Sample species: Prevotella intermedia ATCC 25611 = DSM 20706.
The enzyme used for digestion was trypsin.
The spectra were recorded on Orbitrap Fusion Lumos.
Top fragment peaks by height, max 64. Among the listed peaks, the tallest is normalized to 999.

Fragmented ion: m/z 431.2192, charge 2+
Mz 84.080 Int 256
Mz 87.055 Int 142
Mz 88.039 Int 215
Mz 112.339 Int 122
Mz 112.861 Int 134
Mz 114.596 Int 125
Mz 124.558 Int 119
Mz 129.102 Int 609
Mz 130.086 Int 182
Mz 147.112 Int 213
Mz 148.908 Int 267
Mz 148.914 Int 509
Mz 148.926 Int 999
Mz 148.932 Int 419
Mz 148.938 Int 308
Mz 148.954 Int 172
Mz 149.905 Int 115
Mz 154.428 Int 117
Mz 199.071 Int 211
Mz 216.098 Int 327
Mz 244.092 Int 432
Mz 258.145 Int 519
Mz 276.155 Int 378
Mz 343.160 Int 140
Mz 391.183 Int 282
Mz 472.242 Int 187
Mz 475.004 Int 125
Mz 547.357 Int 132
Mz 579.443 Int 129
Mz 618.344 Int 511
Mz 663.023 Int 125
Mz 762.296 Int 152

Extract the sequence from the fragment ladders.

The neutral mass of the precursor (m/z 431.2192, 2+) is 860.424 Da.

The y ions, taken from the C-terminus, build up from water plus a proton (19.018):
y1 147.112: +128.094 = K
y2 276.155: +129.043 = E
y3 391.183: +115.028 = D
y5 618.344: +227.161 = perhaps K + V (order unknown)
Interval from the last y ion to the full peptide (MH+): 243.09 = perhaps D + Q, or E + N, or G + W (order unknown)

b ladder, read from the N-terminal end, beginning with a proton (1.007):
b2 244.092: +243.085 = perhaps D + Q, or E + N, or G + W (order unknown)
b3 343.160: +99.068 = V

From b 343.160, y 391.183 and the neutral mass: 128.10 = K

That gives [243.085]VKDEK; these steps do not settle the rest.

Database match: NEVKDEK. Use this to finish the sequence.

- NE: calculated 243.086, observed 243.085
Peptide mass: 860.424 Da (calculated).

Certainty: near certain, 99%
Assignments: 84.080 = immonium K-NH3 | 87.055 = a1 | 88.039 = immonium D | 129.102 = y1-H2O | 130.086 = y1-NH3 | 147.112 = y1 | 216.098 = a2 | 244.092 = b2 | 258.145 = y2-H2O | 276.155 = y2 | 343.160 = b3 | 391.183 = y3 | 472.242 = internal EVKD | 618.344 = y5